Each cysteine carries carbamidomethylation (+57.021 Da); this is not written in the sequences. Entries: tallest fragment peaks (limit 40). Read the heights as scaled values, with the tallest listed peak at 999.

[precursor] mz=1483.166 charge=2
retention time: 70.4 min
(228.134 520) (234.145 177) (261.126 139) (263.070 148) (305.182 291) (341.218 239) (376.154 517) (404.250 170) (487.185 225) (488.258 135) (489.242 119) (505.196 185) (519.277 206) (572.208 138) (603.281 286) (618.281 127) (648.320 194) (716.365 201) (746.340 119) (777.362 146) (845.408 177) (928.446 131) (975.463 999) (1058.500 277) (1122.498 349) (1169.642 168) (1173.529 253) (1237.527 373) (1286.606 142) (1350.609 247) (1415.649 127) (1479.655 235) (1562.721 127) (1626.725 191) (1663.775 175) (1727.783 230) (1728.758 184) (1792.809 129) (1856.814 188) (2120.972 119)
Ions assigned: 234.145 -> y2 +SK; 305.182 -> y3 +A; 404.250 -> y4 +V; 519.277 -> y5 +D; 648.320 -> y6 +E; 777.362 -> y7 +E; 975.463 -> y9 +PT; 1122.498 -> y10 +M(ox); 1237.527 -> y11 +D; 1350.609 -> y12 +I; 1479.655 -> y13 +E; 1626.725 -> y14 +F; 1727.783 -> y15 +T; 1856.814 -> y16 +E; 228.134 -> b2 +VQ; 341.218 -> b3 +I; 488.258 -> b4 +M(ox); 603.281 -> b5 +D; 716.365 -> b6 +L; 845.408 -> b7 +E; 1058.500 -> y10-CH4SO; 1173.529 -> y11-CH4SO; 1286.606 -> y12-CH4SO; 1415.649 -> y13-CH4SO; 1562.721 -> y14-CH4SO; 1663.775 -> y15-CH4SO; 1792.809 -> y16-CH4SO; 928.446 -> b8-H2O; 261.126 -> int IM(ox); 263.070 -> int M(ox)D; 376.154 -> int IM(ox)D; 489.242 -> int IM(ox)DL; 505.196 -> int M(ox)DLE
Call: VQIM(ox)DLETYETFEIDM(ox)PTEEDVASK - 99%
PTMs: oxidation on M4 and oxidation on M16; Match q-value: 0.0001; Order taken from the database: V1-Q2, T8-Y9, P17-T18, S24-K25

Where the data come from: Sample conditions: organism: Metallosphaera javensis; material: whole cells; treatment: none (host monoculture). The digest was prepared with trypsin. Mass spectrometer: Orbitrap Exploris 480. Fragmentation method: HCD.